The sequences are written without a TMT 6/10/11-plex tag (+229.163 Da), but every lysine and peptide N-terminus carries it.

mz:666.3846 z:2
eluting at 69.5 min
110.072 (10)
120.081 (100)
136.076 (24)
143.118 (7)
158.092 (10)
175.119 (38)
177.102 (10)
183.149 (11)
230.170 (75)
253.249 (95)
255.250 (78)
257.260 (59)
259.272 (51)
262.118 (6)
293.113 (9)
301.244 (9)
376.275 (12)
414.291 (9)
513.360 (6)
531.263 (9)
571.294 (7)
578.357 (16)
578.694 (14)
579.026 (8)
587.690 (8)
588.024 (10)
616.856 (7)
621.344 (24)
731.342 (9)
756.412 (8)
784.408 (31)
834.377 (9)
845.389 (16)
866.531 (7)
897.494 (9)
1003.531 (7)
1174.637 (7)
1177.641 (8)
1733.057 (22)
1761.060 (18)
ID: VYEYILFR (0.98)
Formula: C63[13C]4H99N12[15N]O15
Theoretical neutral mass: 1330.7488 Da
Share of listed intensity explained: 38%
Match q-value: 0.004
Organism: Pisum sativum
Peak assignments: 175.119 -> y1; 1003.531 -> y7; 621.344 -> b3; 784.408 -> b4; 897.494 -> b5; 158.092 -> y1-NH3; 301.244 -> a1; 756.412 -> a4; 120.081 -> F immonium; 136.076 -> Y immonium; 230.170 -> tag ion

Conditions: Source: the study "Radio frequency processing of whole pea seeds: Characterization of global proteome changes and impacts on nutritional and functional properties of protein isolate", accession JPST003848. Organism(s): Lathyrus oleraceus subsp. oleraceus. Protein isolate from pea seeds, TMT labelling, fractionation into 8 fractions per plex, LC-MS/MS on Q Exactive. Recorded for this sample: material: seed protein isolate. The digestion used trypsin. Spectra were acquired on Q Exactive.